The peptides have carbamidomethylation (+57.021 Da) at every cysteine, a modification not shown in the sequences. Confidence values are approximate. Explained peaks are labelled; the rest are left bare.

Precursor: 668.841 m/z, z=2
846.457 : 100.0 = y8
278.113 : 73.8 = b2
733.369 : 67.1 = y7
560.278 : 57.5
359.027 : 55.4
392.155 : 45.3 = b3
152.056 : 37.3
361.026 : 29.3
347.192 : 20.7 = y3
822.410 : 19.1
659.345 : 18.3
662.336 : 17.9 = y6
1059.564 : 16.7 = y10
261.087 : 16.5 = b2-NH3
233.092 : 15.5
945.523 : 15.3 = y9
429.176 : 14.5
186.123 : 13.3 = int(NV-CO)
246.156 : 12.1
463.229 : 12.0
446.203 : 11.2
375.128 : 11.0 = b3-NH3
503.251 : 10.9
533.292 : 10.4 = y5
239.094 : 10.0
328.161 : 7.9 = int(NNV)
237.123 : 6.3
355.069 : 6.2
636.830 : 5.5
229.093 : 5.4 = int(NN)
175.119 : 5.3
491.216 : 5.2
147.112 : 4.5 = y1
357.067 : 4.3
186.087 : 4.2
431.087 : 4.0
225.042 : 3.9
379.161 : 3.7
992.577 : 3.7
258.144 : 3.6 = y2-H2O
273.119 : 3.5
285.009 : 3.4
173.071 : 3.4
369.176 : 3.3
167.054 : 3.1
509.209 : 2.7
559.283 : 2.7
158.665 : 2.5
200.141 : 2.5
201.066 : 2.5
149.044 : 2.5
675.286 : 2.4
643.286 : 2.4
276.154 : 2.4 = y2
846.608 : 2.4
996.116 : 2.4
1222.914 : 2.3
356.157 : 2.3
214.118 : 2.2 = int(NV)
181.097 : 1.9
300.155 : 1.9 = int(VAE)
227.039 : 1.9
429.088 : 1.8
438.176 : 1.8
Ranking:
  YNNVIAESVAEK, probability 99%
PTMs: none
Molecular formula: C58H93N15O21
Theoretical neutral mass: 1335.6670 Da
Bond coverage: 9 of 11
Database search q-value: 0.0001
Source protein: Target of EGR1 protein 1 (parn-2, Q9NA76)
Residues: 348-359
Protein's organism: Caenorhabditis elegans
Observed mass: 1335.667 Da
Order not shown by the fragments: Y1-N2, S8-V9

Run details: Species sampled: Caenorhabditis elegans. RNA pulldown study to find proteins that read 5-methylcytosine (m5C) and its oxidised derivatives (hm5C, hm5Cm, f5C) in C. elegans. Biotinylated RNA baits carrying modified cytosines in single-strand, double-strand and loop contexts were incubated with whole-worm lysates from gravid adults, with beads-only and unmodified-C baits as controls, in biological triplicate. Conditions of this sample: material: whole worm lysate, RNA bait pulldown; time: gravid adult; medium: NGM plates with E. coli HB101. The protein sample was treated with trypsin for digestion. Acquisition instrument: Q Exactive. The software merged each recognised isotope cluster into one peak at charge 1.